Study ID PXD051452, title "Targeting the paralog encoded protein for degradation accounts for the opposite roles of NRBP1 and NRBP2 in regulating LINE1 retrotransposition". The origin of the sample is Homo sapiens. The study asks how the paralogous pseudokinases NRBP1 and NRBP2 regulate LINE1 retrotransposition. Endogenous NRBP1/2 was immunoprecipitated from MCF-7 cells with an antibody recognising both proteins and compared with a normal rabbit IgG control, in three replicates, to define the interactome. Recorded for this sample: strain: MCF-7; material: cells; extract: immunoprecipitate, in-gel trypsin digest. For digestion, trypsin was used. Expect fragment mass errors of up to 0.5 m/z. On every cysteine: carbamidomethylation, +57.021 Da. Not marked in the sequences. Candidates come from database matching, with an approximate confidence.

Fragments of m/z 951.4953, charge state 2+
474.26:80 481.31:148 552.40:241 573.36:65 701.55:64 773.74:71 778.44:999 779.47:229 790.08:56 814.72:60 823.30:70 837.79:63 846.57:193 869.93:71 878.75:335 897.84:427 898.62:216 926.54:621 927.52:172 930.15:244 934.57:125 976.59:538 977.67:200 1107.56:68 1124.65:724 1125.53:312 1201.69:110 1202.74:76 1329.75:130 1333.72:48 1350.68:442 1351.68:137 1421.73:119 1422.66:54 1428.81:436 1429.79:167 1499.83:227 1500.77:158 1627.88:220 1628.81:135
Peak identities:
y4	474.26
y5 +V	573.36
y6 +Q	701.55
y8 +PQ	926.54
y10 +PT	1124.65
y12 +PE	1350.68
y13 +A	1421.73
y15^2 +NR	846.57
b4	481.31
b5 +A	552.40
b7 +PE	778.44
b9 +PT	976.59
b11 +PQ	1201.69
b12 +Q	1329.75
b13 +V	1428.81
b14 +A	1499.83
b15 +Q	1627.88
b15^2	814.72
b16^2 +Q	878.75
y10-17	1107.56
y12-17	1333.72
b7+i	779.47
y8+i	927.52
b9+i	977.67
y10+i	1125.53
b11+i	1202.74
y12+i	1351.68
y13+i	1422.66
b13+i	1429.79
b14+i	1500.77
b15+i	1628.81
Top hit: (+26)-LANRAPEPTPQQVAQQQ
Conf.: 90%
Intensity explained: 85%
Backbone bonds with an ion: 11 of 16
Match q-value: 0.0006
From protein: Chromodomain-helicase-DNA-binding protein 4 (CHD4, Q14839)
Taxon: Homo sapiens
Observed mass: 1900.976 Da